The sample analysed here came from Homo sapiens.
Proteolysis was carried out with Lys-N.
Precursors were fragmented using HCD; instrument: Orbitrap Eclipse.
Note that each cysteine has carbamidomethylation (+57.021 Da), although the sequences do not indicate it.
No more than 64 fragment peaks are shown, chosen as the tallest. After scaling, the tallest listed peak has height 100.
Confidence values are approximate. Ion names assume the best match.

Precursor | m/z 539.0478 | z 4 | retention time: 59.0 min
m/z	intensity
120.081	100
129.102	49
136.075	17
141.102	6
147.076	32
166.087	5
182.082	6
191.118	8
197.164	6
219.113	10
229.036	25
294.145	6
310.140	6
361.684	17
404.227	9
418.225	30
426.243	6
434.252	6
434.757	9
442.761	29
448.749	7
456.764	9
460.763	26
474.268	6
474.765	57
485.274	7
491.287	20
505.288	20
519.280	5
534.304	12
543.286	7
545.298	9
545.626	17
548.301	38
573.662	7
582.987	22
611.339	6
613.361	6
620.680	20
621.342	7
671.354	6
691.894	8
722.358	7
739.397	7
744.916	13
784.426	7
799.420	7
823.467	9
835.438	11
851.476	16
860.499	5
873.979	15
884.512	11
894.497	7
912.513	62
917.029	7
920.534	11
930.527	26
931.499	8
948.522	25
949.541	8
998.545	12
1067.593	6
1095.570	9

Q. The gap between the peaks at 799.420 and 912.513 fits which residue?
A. The peaks are 113.093 apart, matching leucine or isoleucine (L/I) with residue mass 113.084.

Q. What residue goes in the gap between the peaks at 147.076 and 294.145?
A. That is a gap of 147.069, so it matches phenylalanine (F) (residue mass 147.068).

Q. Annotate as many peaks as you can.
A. 147.076 y2+; 294.145 y3+; 621.342 y11++; 485.274 b4+; 613.361 b5+; 799.420 b7+; 912.513 b8+; 456.764 b8++; 505.288 b9++; 611.339 b11++; 739.397 b13++; 545.298 b14+++; 873.979 b15++; 582.987 b15+++; 930.527 b16++; 620.680 b16+++; 894.497 b8-H2O+; 310.140 internal PPD; 722.358 internal PPDQQR; 120.081 imm. F

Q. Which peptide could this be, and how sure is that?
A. KIQDKEGIPPDQQRLIFAG - very strong, 99%

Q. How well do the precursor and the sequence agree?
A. m/z calculated: 539.0483. Resulting error: -0.9 ppm.

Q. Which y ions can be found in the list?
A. y2, y3 and y11.

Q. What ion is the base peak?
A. The peak at m/z 120.081 is the ion imm. F, which here means the immonium ion of phenylalanine.